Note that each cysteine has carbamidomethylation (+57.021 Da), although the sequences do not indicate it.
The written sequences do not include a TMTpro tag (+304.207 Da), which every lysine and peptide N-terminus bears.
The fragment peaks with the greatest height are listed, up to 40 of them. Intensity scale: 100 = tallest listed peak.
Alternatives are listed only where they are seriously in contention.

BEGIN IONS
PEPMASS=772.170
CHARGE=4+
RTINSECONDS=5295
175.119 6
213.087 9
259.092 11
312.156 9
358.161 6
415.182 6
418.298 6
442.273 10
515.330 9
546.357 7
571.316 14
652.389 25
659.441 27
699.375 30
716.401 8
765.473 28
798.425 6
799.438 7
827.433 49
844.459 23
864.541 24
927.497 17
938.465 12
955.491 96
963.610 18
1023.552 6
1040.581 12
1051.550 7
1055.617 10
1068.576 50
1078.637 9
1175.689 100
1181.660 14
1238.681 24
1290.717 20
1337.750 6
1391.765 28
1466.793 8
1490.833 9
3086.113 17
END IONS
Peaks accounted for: 175.119 (y(1)), 515.330 (y(4)), 652.389 (y(5)), 765.473 (y(6)), 864.541 (y(7)), 963.610 (y(8)), 1078.637 (y(9)), 1175.689 (y(10)), 1290.717 (y(11)), 1391.765 (y(12)), 1490.833 (y(13)), 442.273 (b(1)), 571.316 (b(2)), 699.375 (b(3)), 827.433 (b(4)), 955.491 (b(5)), 1068.576 (b(6)), 1181.660 (b(7)), 1238.681 (b(8)), 1337.750 (b(9)), 1466.793 (b(10)), 798.425 (b(11)^2+), 938.465 (b(5)-NH3), 1051.550 (b(6)-NH3), 799.438 (a(4)), 927.497 (a(5)), 1040.581 (a(6)), 213.087 (int. DP), 259.092 (int. EE), 312.156 (int. PDV), 358.161 (int. VEE), 415.182 (int. GVEE)
Possible sequences:
#1 HEQQQLLGVEEVTDPDVVLHNLLR [confident]
Formula: C129[13C]7H222N36[15N]2O43; Monoisotopic mass: 3084.6529 Da; Backbone bonds with an ion: 21 of 23; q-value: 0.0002; From protein: Deubiquitinating protein VCPIP1 (Vcpip1, Q8CF97); Protein positions: 76-99; Stretches of unproven order: N21-L23

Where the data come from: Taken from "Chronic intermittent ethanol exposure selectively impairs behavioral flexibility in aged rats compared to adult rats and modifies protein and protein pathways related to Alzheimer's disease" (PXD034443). Taxonomy: Rattus norvegicus. Enzyme used for proteolysis: trypsin. Spectra from Q Exactive HF.